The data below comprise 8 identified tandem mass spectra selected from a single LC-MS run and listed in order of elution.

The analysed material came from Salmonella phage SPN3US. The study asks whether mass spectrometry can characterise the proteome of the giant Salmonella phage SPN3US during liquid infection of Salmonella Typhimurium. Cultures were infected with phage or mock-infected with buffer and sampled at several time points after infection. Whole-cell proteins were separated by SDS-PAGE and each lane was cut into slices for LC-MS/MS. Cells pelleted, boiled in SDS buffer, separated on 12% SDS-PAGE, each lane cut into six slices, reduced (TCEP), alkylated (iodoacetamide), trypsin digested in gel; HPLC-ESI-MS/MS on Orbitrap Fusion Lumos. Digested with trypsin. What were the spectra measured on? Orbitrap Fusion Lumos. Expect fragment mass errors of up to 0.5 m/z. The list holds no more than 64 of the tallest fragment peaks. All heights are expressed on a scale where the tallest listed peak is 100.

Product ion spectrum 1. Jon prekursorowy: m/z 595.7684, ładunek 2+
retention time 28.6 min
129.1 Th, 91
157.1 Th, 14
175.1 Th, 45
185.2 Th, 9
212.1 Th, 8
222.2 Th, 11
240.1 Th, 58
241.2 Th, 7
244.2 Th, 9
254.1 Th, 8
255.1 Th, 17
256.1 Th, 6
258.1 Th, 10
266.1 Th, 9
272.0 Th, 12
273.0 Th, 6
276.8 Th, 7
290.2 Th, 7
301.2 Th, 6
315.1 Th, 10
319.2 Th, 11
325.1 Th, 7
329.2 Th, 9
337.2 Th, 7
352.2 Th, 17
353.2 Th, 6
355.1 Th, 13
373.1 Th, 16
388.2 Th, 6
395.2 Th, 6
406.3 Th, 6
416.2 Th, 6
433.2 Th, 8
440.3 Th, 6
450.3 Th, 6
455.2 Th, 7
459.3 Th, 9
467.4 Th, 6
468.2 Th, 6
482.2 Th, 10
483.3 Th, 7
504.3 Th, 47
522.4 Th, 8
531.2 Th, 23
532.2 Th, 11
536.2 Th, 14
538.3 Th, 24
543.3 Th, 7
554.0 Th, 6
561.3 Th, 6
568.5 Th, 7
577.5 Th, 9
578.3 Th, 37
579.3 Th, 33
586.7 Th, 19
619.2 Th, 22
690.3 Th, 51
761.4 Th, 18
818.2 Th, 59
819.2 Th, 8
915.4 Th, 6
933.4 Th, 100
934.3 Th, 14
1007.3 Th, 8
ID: EKDGAADAE[Methyl]DR (probable, 90%)
Mods: methylation on E9 | Elemental formula: C46H75N15O22 | Backbone bonds with an ion: 10 of 10
Interpreted peaks: {"157.1": "y1-H2O", "175.1": "y1", "240.1": "b2-H2O", "258.1": "b2", "272.0": "y2-H2O", "290.2": "y2", "355.1": "b3-H2O", "373.1": "b3", "416.2": "y3-NH3", "433.2": "y3", "467.4": "y9++", "504.3": "y4", "531.2": "y10++", "586.7": "p-H2O++", "619.2": "y5", "690.3": "y6", "761.4": "y7", "818.2": "y8", "819.2": "y8 isotope", "915.4": "y9-H2O", "933.4": "y9", "934.3": "y9 isotope"}

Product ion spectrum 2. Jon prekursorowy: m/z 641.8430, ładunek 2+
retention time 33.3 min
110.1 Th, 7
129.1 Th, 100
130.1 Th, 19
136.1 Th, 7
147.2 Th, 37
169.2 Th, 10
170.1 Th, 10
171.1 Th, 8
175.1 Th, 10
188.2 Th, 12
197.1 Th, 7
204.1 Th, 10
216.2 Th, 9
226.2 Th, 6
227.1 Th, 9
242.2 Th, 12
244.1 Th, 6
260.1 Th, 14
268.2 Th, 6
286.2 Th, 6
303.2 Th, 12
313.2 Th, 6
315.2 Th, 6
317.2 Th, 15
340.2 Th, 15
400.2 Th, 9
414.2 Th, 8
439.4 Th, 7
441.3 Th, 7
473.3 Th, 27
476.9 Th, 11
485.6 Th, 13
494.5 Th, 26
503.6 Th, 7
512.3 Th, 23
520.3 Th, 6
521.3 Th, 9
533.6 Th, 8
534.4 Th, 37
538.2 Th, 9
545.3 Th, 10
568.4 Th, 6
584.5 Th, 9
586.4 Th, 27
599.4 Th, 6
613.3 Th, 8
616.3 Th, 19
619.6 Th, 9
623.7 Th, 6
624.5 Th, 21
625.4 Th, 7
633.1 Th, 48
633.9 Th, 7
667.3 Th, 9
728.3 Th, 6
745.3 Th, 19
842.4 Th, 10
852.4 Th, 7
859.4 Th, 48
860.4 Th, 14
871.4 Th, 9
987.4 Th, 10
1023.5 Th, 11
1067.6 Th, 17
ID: [Glu->pyro-Glu]-EAIKNEANNGLK (probable, 90%)
Mods: cyclisation to pyroglutamate on the N-terminus | Elemental formula: C54H91N17O19 | Backbone bonds with an ion: 10 of 11
Interpreted peaks: {"129.1": "y1-H2O", "147.2": "y1", "242.2": "y2-H2O", "260.1": "y2", "268.2": "a3", "317.2": "y3", "414.2": "y4-NH3", "494.5": "y9++", "512.3": "b10++", "520.3": "b5-H2O", "521.3": "b5-NH3", "538.2": "b5", "545.3": "y5", "586.4": "y11++", "599.4": "y6-NH3", "616.3": "y6", "633.1": "p-H2O++", "667.3": "b6", "728.3": "y7-NH3", "745.3": "y7", "842.4": "y8-NH3", "852.4": "b8", "859.4": "y8", "860.4": "y8 isotope", "987.4": "y9", "1023.5": "b10"}

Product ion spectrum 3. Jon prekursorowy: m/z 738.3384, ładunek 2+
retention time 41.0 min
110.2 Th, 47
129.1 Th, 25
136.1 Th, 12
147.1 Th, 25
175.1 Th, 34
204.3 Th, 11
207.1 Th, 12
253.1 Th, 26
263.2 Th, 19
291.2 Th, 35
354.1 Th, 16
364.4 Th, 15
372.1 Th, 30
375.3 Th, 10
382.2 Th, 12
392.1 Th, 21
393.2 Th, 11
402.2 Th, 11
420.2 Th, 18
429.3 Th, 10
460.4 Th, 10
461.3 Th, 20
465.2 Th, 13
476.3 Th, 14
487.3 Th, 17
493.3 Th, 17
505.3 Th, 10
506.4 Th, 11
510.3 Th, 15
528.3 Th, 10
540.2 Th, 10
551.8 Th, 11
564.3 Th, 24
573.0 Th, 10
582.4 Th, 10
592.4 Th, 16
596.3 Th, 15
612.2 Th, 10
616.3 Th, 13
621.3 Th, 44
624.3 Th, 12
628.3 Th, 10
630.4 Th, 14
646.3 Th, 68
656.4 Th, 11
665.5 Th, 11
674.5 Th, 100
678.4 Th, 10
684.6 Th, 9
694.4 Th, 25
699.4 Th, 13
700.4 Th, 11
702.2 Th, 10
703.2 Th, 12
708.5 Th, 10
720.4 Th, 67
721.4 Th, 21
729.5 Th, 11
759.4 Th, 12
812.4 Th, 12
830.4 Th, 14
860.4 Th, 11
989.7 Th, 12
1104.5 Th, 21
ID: AYHDETLPQ[Deamidated]ESGK (confident, 98%)
Mods: deamidation on Q9 | Elemental formula: C63H94N16O25 | Backbone bonds with an ion: 10 of 12
Interpreted peaks: {"110.2": "imm. H", "129.1": "y1-H2O", "136.1": "imm. Y", "147.1": "y1", "204.3": "y2", "207.1": "a2", "291.2": "y3", "354.1": "b3-H2O", "372.1": "b3", "420.2": "y4", "487.3": "b4", "616.3": "b5", "621.3": "y11++", "646.3": "y6", "729.5": "p-H2O++", "759.4": "y7", "812.4": "b7-H2O", "830.4": "b7", "860.4": "y8", "1104.5": "y10"}

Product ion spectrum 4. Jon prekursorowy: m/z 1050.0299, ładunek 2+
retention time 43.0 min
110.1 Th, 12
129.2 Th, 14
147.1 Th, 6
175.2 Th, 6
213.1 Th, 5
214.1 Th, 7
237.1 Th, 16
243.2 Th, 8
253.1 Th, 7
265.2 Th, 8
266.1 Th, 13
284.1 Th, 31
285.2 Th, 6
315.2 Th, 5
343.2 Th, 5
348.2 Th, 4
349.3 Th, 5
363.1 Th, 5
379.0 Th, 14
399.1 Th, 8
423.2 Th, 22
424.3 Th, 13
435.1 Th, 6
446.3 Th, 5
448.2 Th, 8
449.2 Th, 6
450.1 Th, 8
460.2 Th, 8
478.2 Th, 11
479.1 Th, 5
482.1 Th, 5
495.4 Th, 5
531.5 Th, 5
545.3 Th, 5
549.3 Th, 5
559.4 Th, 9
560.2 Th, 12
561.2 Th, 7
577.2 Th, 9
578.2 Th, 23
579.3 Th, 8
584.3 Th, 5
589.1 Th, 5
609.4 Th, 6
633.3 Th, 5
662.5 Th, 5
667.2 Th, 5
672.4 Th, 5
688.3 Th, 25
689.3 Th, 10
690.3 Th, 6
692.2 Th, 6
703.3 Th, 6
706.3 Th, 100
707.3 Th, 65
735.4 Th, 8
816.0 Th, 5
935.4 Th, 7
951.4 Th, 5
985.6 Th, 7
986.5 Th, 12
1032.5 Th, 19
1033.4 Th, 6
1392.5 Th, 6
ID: TYGGVVLNKEESDPPIDHK at M+1 (confident, 99%)
Mods: none | Elemental formula: C92H144N24O32 | Backbone bonds with an ion: 9 of 18
Interpreted peaks: {"110.1": "imm. H", "129.2": "y1-H2O", "147.1": "y1", "237.1": "a2", "266.1": "y2-H2O", "284.1": "y2", "379.0": "b4", "399.1": "y3", "450.1": "a5", "460.2": "b5-H2O", "478.2": "b5", "479.1": "b5 isotope", "549.3": "a6", "560.2": "b6-NH3", "577.2": "b6", "609.4": "y5", "672.4": "b7-H2O", "688.3": "y6-H2O", "689.3": "y6-H2O isotope", "690.3": "b7", "706.3": "y6", "1392.5": "b13"}

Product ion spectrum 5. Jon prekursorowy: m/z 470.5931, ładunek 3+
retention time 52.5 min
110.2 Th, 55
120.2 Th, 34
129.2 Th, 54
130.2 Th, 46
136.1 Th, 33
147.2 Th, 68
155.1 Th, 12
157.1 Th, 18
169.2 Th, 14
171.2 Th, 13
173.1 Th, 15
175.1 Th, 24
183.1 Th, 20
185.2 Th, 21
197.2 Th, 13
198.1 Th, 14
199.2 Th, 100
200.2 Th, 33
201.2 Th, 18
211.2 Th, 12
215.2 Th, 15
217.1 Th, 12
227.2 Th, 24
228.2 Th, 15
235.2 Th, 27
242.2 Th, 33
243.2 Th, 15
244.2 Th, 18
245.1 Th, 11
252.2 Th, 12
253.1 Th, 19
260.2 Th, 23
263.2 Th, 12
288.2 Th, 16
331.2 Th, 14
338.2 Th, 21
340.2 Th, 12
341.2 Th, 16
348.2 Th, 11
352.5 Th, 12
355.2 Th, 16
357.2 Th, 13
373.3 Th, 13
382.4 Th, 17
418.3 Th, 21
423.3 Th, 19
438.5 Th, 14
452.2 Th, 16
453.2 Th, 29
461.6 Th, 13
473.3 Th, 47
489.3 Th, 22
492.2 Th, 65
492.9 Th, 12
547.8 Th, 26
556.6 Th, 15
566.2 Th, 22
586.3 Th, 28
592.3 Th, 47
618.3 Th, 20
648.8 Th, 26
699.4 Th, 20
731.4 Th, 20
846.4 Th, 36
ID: LLAEHN[Deamidated]LEASAIK (confident, 98%)
Mods: deamidation on N6 | Elemental formula: C62H104N16O21 | Backbone bonds with an ion: 10 of 12
Interpreted peaks: {"110.2": "imm. H", "129.2": "y1-H2O", "147.2": "y1", "199.2": "a2", "227.2": "b2", "242.2": "y2-H2O", "260.2": "y2", "331.2": "y3 or b6-H2O++", "340.2": "b6++", "418.3": "y4", "489.3": "y5", "492.2": "y9++", "592.3": "y11++", "618.3": "y6", "648.8": "y12++", "731.4": "y7", "846.4": "y8"}

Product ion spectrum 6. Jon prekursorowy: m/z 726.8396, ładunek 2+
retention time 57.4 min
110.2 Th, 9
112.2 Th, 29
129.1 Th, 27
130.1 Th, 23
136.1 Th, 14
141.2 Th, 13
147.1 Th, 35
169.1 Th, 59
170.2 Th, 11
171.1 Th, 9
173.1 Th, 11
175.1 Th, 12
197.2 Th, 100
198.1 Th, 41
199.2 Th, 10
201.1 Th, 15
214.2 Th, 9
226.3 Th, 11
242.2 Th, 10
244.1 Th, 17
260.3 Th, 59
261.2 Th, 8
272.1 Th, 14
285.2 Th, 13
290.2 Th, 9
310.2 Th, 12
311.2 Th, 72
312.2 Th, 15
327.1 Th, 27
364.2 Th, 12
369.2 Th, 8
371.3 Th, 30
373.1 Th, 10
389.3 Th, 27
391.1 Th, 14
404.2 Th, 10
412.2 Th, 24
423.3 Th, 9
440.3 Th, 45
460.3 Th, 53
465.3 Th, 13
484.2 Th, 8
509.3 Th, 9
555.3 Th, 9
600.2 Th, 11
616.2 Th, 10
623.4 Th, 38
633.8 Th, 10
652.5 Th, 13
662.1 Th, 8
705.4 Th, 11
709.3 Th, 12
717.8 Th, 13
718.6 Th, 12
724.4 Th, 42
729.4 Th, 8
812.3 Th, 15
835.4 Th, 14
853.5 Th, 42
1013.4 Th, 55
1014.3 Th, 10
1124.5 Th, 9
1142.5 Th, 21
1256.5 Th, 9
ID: [Delta:H(2)C(2)]-LGNEC[Carbamidomethyl]ETYAELK (probable, 90%)
Mods: an acetaldehyde adduct on the N-terminus and carbamidomethylation on C5 | Backbone bonds with an ion: 10 of 11
Interpreted peaks: {"112.2": "a1", "129.1": "y1-H2O", "136.1": "imm. Y", "147.1": "y1", "169.1": "a2", "197.2": "b2", "242.2": "y2-H2O", "260.3": "y2", "311.2": "b3", "371.3": "y3-H2O", "389.3": "y3", "412.2": "a4", "440.3": "b4", "460.3": "y4", "600.2": "b5", "623.4": "y5", "717.8": "p-H2O++", "724.4": "y6", "729.4": "b6", "812.3": "b7-H2O", "853.5": "y7", "1013.4": "y8", "1014.3": "y8 isotope", "1124.5": "y9-H2O", "1142.5": "y9", "1256.5": "y10"}

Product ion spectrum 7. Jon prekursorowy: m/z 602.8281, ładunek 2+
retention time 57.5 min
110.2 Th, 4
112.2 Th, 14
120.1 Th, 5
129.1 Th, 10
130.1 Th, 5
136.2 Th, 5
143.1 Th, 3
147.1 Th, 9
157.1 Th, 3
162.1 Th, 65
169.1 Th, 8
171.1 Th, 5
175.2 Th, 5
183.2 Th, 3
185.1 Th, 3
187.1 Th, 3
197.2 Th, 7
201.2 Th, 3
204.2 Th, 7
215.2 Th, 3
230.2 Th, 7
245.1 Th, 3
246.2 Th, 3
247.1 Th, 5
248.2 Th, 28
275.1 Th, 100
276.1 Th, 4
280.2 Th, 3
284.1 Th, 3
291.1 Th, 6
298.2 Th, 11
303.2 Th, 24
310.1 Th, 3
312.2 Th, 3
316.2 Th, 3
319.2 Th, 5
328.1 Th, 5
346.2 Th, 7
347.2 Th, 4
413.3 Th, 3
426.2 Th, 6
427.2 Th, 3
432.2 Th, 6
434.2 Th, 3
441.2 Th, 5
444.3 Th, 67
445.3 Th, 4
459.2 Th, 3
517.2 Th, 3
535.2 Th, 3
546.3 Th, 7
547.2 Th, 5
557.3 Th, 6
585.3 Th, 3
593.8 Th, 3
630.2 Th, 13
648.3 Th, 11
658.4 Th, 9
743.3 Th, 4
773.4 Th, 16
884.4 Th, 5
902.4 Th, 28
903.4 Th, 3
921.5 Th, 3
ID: [Delta:H(2)C(2)]-IYEDTLPVTK (probable, 85%) / none of these (unlikely, 15%)
Mods: an acetaldehyde adduct on the N-terminus | Backbone bonds with an ion: 8 of 9 | From protein: Uncharacterized protein (SPN3US_0252, G5DEZ5)
Interpreted peaks: {"112.2": "a1", "129.1": "y1-H2O", "136.2": "imm. Y", "147.1": "y1", "230.2": "y2-H2O", "248.2": "y2", "275.1": "a2", "303.2": "b2", "347.2": "y3", "426.2": "y4-H2O", "432.2": "b3", "444.3": "y4", "445.3": "y4 isotope", "557.3": "y5", "630.2": "b5-H2O", "648.3": "b5", "658.4": "y6", "743.3": "b6-H2O", "773.4": "y7", "884.4": "y8-H2O", "902.4": "y8", "903.4": "y8 isotope"}

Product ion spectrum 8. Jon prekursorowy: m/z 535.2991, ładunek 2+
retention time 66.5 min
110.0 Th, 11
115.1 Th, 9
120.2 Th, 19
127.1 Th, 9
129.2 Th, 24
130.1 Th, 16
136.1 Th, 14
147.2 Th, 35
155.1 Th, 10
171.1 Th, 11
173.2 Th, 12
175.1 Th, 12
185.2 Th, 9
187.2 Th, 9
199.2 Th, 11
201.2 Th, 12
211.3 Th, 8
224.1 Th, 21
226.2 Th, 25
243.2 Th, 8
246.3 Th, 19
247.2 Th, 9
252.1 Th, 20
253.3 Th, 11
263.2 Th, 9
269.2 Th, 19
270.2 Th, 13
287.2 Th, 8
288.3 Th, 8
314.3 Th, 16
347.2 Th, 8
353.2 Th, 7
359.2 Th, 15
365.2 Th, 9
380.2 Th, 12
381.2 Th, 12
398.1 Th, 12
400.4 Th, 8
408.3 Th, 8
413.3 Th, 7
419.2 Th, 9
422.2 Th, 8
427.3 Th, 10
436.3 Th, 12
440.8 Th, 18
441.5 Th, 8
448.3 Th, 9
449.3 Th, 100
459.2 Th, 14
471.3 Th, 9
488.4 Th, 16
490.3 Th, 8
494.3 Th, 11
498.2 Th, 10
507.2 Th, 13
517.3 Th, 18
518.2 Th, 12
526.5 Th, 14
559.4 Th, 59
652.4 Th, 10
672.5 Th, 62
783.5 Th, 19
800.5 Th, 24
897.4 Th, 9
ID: N[Deamidated]GPQLAELVK (probable, 95%)
Mods: deamidation on N1 | Elemental formula: C47H80N12O16 | Backbone bonds with an ion: 8 of 9
Interpreted peaks: {"129.2": "y1-H2O", "147.2": "y1", "155.1": "b2-H2O", "173.2": "b2", "246.3": "y2", "252.1": "b3-H2O", "270.2": "b3", "359.2": "y3", "380.2": "b4-H2O", "398.1": "b4", "449.3": "y8++", "488.4": "y4", "494.3": "b5-NH3", "526.5": "p-H2O++", "559.4": "y5", "672.5": "y6", "783.5": "y7-NH3", "800.5": "y7"}